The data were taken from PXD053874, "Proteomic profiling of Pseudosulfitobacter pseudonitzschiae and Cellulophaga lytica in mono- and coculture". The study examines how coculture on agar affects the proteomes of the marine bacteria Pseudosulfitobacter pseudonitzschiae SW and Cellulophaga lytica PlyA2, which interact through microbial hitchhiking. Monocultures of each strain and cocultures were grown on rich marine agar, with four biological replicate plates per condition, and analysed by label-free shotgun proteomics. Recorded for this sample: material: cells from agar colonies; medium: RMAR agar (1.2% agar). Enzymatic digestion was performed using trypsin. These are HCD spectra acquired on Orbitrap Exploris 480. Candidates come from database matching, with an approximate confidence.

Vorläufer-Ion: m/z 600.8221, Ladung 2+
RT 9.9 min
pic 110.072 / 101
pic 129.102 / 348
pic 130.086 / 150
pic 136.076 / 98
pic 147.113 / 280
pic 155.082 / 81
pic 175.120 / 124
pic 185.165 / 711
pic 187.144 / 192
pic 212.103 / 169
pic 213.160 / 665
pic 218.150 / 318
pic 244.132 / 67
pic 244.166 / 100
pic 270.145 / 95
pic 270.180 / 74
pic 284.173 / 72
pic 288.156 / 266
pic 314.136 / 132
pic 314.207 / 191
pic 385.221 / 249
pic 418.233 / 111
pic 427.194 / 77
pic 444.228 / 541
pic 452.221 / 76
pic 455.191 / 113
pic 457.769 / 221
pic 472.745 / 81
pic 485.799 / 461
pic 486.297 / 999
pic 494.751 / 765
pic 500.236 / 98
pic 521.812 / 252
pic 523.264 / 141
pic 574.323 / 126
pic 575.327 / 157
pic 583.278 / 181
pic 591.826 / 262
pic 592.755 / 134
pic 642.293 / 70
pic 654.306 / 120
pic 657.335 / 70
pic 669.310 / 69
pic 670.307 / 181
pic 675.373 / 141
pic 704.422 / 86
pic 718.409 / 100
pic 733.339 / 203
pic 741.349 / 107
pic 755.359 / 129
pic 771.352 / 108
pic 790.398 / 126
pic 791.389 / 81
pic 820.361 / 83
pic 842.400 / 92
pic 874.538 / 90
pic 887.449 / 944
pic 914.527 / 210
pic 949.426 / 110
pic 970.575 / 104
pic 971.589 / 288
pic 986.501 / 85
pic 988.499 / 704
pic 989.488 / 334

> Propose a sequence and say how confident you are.
LVTPDKEAEAK
Estimated confidence: 0.90

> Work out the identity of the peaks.
m/z 129.102: y1-18
m/z 130.086: y1-17
m/z 147.113: y1
m/z 185.165: a2
m/z 213.160: b2
m/z 218.150: y2
m/z 244.132: internal DK
m/z 314.136: internal TPD
m/z 314.207: b3
m/z 418.233: y4
m/z 444.228: y8^2+
m/z 494.751: y9^2+
m/z 591.826: precursor-18^2+
m/z 670.307: internal PDKEAE
m/z 675.373: y6
m/z 790.398: y7
m/z 887.449: y8
m/z 988.499: y9

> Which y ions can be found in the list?
y1, y2, y4, y6, y7, y8 and y9.

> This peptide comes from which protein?
Large ribosomal subunit protein uL1 (rplA, F0RA33, Cellulophaga lytica), residues 78 to 88.

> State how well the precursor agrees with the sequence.
Error in ppm: -8.4 (calculated m/z 600.8272).